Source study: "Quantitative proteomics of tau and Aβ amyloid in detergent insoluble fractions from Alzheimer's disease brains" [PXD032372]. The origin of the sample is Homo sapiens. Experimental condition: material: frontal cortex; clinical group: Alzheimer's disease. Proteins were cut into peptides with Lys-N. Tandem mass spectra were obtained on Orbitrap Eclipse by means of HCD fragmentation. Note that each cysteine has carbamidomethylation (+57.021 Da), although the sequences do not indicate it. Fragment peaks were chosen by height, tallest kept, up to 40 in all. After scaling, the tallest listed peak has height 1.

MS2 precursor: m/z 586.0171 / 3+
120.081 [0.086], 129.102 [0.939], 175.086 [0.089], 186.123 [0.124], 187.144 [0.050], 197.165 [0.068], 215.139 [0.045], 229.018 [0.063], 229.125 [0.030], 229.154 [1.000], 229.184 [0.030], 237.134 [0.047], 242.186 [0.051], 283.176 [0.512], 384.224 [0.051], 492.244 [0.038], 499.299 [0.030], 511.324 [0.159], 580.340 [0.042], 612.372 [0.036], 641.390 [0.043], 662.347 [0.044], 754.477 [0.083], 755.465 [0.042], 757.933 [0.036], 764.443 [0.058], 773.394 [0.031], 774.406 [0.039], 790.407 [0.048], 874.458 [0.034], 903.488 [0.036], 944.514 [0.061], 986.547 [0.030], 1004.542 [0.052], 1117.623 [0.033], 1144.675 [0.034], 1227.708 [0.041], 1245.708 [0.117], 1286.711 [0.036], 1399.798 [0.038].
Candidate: KLTIQGLKDFTPGKPL
Estimated probability: 99%
Also possible: nothing close
Backbone bonds with an ion: 9 of 15 | Protein match: Aconitate hydratase, mitochondrial (ACO2, Q99798) | Neutral mass: 1755.029 Da | Residues the ladder does not order: K1-L2, T3-G6, P12-G13, P15-L16
Fragment ions: F immonium = 120.081; internal GK = 186.123; internal LT-CO = 187.144; internal LT = 215.139; y2 = 229.154; b2 = 242.186; internal PGK = 283.176; internal TPGK = 384.224; internal KDFT = 492.244; b9^2 = 499.299; y5 = 511.324; parent-NH3^3 = 580.340; y6 = 612.372; b6 = 641.390; b7 = 754.477; y14^2 = 757.933; b14^2 = 764.443; y8 = 874.458; b10 = 1144.675; b11-H2O = 1227.708; b11 = 1245.708; b13 = 1399.798